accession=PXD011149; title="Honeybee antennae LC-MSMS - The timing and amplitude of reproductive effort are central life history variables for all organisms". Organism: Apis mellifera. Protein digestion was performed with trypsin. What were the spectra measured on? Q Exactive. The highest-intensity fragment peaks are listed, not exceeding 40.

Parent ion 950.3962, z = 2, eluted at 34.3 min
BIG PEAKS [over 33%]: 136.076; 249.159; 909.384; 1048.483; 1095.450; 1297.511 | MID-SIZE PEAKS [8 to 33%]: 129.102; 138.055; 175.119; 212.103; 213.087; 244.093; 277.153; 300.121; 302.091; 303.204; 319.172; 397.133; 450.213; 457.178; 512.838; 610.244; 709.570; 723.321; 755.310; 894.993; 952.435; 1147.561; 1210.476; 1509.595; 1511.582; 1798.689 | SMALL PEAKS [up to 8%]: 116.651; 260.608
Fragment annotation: 175.12 is y1, 319.17 is y3, 450.21 is y4, 610.24 is y5, 723.32 is y6, 909.38 is y8, 1095.45 is y10, 1210.48 is y11, 1297.51 is y12, 1509.60 is y14, 755.31 is y14(2+), 277.15 is b2, 249.16 is a2, 212.10 is internal NP, 213.09 is internal PD, 244.09 is internal GEG, 300.12 is internal PDS, 136.08 is immonium Y
Candidate sequences:
1. LYNPDSN[Deamidated]GEGEIC[Carbamidomethyl]MSGR 99%
Formula: C76H118N22O31S2
Theoretical neutral mass: 1898.7775 Da
Bond coverage: 11 of 16
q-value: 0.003
Protein match: long-chain-fatty-acid--CoA ligase (551837, A0A7M7H593)
Observed mass: 1898.778 Da
Residues whose order the peaks leave open: L1-Y2, P4-D5, G8-E9, G10-E11, S15-G16